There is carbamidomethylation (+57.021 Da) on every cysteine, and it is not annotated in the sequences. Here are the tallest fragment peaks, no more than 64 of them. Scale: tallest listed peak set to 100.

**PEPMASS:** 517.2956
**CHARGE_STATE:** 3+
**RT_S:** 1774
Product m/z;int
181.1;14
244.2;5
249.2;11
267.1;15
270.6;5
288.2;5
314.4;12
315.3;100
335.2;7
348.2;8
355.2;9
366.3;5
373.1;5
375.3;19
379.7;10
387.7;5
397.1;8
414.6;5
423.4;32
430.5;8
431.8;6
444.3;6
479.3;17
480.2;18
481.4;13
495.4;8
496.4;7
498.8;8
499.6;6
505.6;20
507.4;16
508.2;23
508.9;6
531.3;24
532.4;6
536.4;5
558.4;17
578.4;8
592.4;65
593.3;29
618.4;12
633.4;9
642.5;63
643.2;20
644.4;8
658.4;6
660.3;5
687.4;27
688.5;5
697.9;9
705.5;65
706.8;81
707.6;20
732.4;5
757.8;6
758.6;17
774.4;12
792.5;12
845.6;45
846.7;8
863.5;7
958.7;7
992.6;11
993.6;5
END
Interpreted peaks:
| m/z | ion |
|---|---|
| 181.1 | y1 |
| 315.3 | y2 |
| 558.4 | y4 |
| 687.4 | y5 |
| 379.7 | y6²⁺ |
| 845.6 | y7 |
| 423.4 | y7²⁺ |
| 958.7 | y8 |
| 480.2 | y8²⁺ |
| 536.4 | y9²⁺ |
| 642.5 | y11²⁺ |
| 706.8 | y12²⁺ |
| 267.1 | b2 |
| 366.3 | b3 |
| 479.3 | b4 |
| 592.4 | b5 |
| 705.5 | b6 |
| 792.5 | b7 |
| 863.5 | b8 |
| 992.6 | b9 |
| 618.4 | b11²⁺ |
| 633.4 | y11-H2O²⁺ |
| 249.2 | b2-H2O |
| 348.2 | b3-H2O |
| 593.3 | b5 iso1 |
| 688.5 | y5 iso1 |
| 846.7 | y7 iso1 |
| 993.6 | b9 iso1 |
Top candidate: HEVLLISAEQDK[+6.0201]R[+6.0201]
Confidence: 0.99
Could also be: n/a
Modified residues: a heavy SILAC label on K12 and a heavy SILAC label on R13; Bonds covered: 11 of 12; Taxon: Mus musculus; Measured neutral mass: 1548.865 Da

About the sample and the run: The material is from Mus musculus. The sample: strain: TtT/GF; material: cultured cells; silac mix: vehicle (light) and SB431542 TGFβ receptor I inhibitor (heavy); fraction: fraction 7. Digest: trypsin. Run on LTQ Orbitrap. Expect fragment mass errors of up to 0.5 m/z.